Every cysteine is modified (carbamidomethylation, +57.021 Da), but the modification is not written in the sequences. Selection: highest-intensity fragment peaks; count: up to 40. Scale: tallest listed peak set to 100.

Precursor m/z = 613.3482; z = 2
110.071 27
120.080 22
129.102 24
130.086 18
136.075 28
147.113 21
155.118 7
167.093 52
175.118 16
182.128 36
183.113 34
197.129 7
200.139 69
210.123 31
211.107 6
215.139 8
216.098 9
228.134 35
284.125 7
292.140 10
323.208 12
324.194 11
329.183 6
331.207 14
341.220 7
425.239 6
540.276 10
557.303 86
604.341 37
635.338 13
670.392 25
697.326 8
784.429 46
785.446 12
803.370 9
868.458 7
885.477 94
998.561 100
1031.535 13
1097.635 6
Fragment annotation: 175.12 = y1, 331.21 = y3, 557.30 = y5, 670.39 = y6, 784.43 = y7, 885.48 = y8, 998.56 = y9, 1097.64 = y10, 228.13 = b2, 341.22 = b3, 540.28 = y5-NH3, 868.46 = y8-NH3, 210.12 = b2-H2O, 211.11 = b2-NH3, 323.21 = b3-H2O, 324.19 = b3-NH3, 425.24 = b4-NH3, 200.14 = a2, 604.34 = precursor-H2O(2+), 197.13 = int(IT-H2O), 215.14 = int(IT), 216.10 = int(TN), 284.13 = int(PEG), 329.18 = int(ITN)
Proposed sequence: QVITNLPEGVR
Estimated confidence: near certain, 99%
Modifications: none | Mass error: -0.6 ppm | Share of listed intensity explained: 66% | Cleavages seen: 8 of 10 | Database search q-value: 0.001 | Species: Mus musculus | Precursor neutral mass: 1224.682 Da | Termini: one end was not made by the enzyme

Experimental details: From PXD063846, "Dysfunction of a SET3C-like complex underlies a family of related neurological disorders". The sample was taken from Mus musculus. Experimental condition: strain: Flp-In T-REx 293; material: cells; genotype: TBLR1 knockout; treatment: bait: wild-type TBLR1-mCherry. The peptides result from digestion with trypsin. The spectra were recorded with HCD fragmentation.